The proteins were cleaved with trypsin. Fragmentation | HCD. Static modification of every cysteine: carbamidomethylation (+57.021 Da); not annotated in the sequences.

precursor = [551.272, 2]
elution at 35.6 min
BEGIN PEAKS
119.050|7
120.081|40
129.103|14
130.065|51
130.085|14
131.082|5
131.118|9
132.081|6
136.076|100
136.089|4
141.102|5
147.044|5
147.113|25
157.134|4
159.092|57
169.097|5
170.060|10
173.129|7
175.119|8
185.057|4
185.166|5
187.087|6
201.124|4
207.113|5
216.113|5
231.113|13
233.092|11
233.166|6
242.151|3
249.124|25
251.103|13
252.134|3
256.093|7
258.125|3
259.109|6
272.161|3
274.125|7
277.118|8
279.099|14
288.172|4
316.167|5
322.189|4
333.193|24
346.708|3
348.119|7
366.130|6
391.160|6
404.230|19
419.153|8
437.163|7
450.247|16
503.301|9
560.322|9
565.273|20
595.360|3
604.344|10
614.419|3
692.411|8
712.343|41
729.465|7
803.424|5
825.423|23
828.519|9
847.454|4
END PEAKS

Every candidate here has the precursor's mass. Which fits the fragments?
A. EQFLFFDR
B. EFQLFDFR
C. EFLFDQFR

Result: C, EFLFDQFR. Matched ions (b and y): 1 for A, 4 for B and 7 for C.

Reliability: near certain
Assignments: imm(F) at 120.081; y1 at 175.119; a2 at 249.124; b2-H2O at 259.109; b2 at 277.118; y2 at 322.189; int. FDQ at 391.160; y3 at 450.247; y4 at 565.273; y5 at 712.343; y6 at 825.423